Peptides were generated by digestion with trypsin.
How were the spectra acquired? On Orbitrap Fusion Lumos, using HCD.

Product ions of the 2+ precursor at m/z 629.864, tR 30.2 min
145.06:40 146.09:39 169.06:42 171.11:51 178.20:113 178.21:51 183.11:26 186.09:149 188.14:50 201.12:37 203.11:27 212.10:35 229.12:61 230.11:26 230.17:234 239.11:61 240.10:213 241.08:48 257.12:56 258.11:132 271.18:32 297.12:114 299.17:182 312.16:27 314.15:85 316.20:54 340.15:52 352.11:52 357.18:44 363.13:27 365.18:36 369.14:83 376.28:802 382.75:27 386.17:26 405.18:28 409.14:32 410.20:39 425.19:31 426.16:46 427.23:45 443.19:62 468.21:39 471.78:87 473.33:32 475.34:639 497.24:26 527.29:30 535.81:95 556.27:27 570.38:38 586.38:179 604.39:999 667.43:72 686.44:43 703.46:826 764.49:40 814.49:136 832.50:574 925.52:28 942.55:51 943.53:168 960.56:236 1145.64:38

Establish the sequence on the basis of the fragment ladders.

The neutral mass of the precursor (m/z 629.864, 2+) is 1257.713 Da.

We read the y series from the C-terminus, starting from water plus a proton (19.018):
y1 376.28: +357.26 = K(+229.16)
y2 475.34: +99.06 = V
y3 604.39: +129.05 = E
y4 703.46: +99.07 = V
y5 832.50: +129.04 = E
y6 960.56: +128.06 = Q
y8 1145.64: +185.08 = a gap consistent with A + N, or G + Q
What remains between the final y ion and the whole peptide (MH+)? 113.08 = L/I

b ladder as read from the N-terminus, with a proton (1.007) as the base:
b2 171.11: +170.10 = a gap consistent with A + V, or G + L/I
b3 299.17: +128.06 = Q
b4 427.23: +128.06 = Q
b5 556.27: +129.04 = E

Between the cleavages of b 171.11 and y 1145.64, by the precursor mass: 57.02 = G

The matching sequence is IGQQEVEVK[+229.1629], which has a calculated mass of 1257.713 Da. The masses do not tell L from I, so that choice is not read from the ladders.

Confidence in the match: secure, 99%
Fragment annotation:
* 604.39 = y3
* 703.46 = y4
* 376.28 = y1
* 475.34 = y2
* 832.50 = y5
* 960.56 = y6
* 230.17 = intact tag
* 240.10 = int. QE-H2O
* 299.17 = b3
* 586.38 = y3-H2O
* 943.53 = y6-NH3
* 186.09 = int. GQ
* 814.49 = y5-H2O
* 258.11 = int. QE
* 535.81 = y7-H2O++
* 471.78 = y6-H2O++
* 314.15 = int. GQQ
* 443.19 = int. GQQE
* 229.12 = int. EV
* 257.12 = int. QQ
* 942.55 = y6-H2O
* 171.11 = b2
* 427.23 = b4
* 357.18 = int. QEV
* 410.20 = b4-NH3
* 1145.64 = y8
* 201.12 = int. EV-CO
* 271.18 = a3
* 556.27 = b5
* 386.17 = int. QQE
* 230.11 = int. QE-CO